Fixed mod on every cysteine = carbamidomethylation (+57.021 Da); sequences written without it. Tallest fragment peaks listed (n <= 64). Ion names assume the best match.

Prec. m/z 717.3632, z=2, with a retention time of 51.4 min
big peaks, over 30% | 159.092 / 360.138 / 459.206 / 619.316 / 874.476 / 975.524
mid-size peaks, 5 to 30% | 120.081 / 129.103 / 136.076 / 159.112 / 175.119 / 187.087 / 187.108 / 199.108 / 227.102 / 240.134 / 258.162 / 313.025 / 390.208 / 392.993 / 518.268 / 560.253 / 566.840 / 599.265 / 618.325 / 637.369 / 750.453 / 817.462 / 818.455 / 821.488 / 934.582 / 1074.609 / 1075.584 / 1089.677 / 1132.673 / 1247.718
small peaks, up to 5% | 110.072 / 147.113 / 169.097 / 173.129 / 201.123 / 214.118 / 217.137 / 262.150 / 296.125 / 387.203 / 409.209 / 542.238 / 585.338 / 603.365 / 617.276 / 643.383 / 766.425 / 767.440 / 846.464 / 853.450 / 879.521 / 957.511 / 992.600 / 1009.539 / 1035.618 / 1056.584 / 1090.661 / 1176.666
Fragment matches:
- 159.092: imm W
- 173.129: int(VT-CO)
- 175.119: y1
- 201.123: int(VT)
- 262.150: y2
- 360.138: b2
- 387.203: int(WVT)
- 390.208: y4
- 459.206: b3
- 518.268: y5
- 542.238: b4-H2O
- 560.253: b4
- 599.265: b5-H2O
- 617.276: b5
- 619.316: y6
- 817.462: y8
- 874.476: y9
- 957.511: y10-H2O
- 975.524: y10
- 1056.584: y11-H2O
Peptide candidates:
  [Acetyl]-MWVTGVVTQGASR - 99%
Modifications: acetylation on the N-terminus | Calculated mass: 1432.7133 Da | Error: -1.0 ppm | Intensity explained: 54% | Protein match: Lactadherin (MFGE8, Q08431) | Position in protein: 136-148

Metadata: Organism(s): Homo sapiens. Proteolysis: trypsin. Tandem mass spectra were obtained by HCD.